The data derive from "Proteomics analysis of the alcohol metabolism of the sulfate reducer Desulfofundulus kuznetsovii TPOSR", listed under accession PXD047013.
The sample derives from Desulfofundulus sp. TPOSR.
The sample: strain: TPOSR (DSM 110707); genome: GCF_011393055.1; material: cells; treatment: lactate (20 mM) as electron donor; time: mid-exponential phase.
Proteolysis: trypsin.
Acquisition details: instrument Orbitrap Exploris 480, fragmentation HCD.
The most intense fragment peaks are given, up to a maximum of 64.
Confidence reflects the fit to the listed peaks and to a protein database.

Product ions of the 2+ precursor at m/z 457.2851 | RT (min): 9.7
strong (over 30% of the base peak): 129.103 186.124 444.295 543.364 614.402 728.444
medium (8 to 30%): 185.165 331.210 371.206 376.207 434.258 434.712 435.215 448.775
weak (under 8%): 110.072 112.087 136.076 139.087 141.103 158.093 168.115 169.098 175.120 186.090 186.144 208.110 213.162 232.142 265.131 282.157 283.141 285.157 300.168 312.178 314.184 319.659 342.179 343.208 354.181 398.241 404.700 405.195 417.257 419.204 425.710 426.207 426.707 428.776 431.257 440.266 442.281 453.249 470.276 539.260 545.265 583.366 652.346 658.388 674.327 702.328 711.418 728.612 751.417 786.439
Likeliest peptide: GKNAVIVGR
Assignment confidence: medium, 70%
Competing matches: GKNAVLVGR (very low, 30%)
Peaks accounted for for the first candidate:
* 175.120 = y1
* 232.142 = y2
* 331.210 = y3
* 444.295 = y4
* 543.364 = y5
* 614.402 = y6
* 728.444 = y7
* 428.776 = y8^2
* 186.124 = b2
* 300.168 = b3
* 371.206 = b4
* 470.276 = b5
* 158.093 = y1-NH3
* 314.184 = y3-NH3
* 711.418 = y7-NH3
* 168.115 = b2-H2O
* 169.098 = b2-NH3
* 282.157 = b3-H2O
* 283.141 = b3-NH3
* 354.181 = b4-NH3
* 453.249 = b5-NH3
* 343.208 = a4
* 442.281 = a5
* 448.775 = precursor-NH3^2
* 185.165 = internal-VI-CO
* 186.090 = internal-NA
* 213.162 = internal-VI
* 285.157 = internal-NAV
* 398.241 = internal-NAVI
* 112.087 = imm R-NH3